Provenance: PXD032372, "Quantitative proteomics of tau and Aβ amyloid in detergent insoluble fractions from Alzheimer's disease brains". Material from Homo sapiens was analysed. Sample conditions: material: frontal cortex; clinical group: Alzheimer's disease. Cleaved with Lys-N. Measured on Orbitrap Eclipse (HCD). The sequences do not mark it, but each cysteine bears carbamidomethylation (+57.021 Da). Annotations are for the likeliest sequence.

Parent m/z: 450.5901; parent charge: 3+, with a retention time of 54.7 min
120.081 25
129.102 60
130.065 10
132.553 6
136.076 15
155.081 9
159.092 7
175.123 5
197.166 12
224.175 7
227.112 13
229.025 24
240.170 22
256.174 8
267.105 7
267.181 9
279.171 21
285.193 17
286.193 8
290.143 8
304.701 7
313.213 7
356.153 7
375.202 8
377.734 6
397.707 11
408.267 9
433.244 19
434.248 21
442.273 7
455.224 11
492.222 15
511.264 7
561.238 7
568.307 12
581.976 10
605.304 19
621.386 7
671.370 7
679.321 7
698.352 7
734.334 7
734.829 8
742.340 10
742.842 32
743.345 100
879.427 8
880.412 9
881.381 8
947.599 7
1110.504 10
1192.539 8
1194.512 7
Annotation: 227.112 (y2 +HA), 356.153 (y3 +E), 455.224 (y4 +V), 568.307 (y5 +L), 397.707 (y7++ +PE), 129.102 (b2++ +KK), 240.170 (b2-NH3), 159.092 (imm. W)
Ranking:
- KKWLPELVEHA [near certain, 99%]
Precursor mass error: -1.4 ppm | Backbone bonds with an ion: 6 of 10 | Source protein: Methylmalonate-semialdehyde/malonate-semialdehyde dehydrogenase [acylating], mitochondrial (ALDH6A1, Q02252) | Location: 330-340 | Protein's organism: Homo sapiens | Measured neutral mass: 1348.748 Da | Residues whose order the peaks leave open: W3-L4, P5-E6, H10-A11